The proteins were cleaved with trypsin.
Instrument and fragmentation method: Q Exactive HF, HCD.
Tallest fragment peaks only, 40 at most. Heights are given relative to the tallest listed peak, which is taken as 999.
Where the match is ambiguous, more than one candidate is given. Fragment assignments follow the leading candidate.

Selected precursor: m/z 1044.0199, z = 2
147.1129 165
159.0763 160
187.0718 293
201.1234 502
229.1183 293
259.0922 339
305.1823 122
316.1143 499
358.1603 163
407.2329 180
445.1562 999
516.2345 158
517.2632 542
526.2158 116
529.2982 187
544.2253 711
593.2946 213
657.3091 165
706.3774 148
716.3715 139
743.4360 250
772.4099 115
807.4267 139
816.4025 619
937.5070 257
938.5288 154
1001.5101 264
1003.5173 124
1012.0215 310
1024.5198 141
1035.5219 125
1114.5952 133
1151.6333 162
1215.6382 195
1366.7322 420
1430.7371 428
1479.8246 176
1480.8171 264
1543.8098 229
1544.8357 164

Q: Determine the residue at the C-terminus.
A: It is lysine (K).

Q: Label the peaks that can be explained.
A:
147.1129 y1
407.2329 y3
593.2946 y5
706.3774 y6
807.4267 y7
1001.5101 y8
1114.5952 y9
1215.6382 y10
1430.7371 y12
1543.8098 y13
772.4099 y13^2
187.0718 b2
316.1143 b3
445.1562 b4
544.2253 b5
657.3091 b6
529.2982 y5-CH4SO
937.5070 y8-CH4SO
1366.7322 y12-CH4SO
1479.8246 y13-CH4SO
526.2158 b5-H2O
159.0763 a2
1012.0215 precursor-CH4SO^2
201.1234 int IS
229.1183 int EV
259.0922 int EE
358.1603 int EEV
1480.8171 y13-CH4SO M+1

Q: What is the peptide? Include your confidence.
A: DAEEVISQTIH[+57.0215]TIADM[+15.9949]IK (confidence 90%)

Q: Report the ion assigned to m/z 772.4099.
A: What appears at m/z 772.4099 is y13^2, namely the last 13 residues (ISQTIHTIADMIK), charge 2+.

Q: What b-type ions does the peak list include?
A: b2, b3, b4, b5 and b6.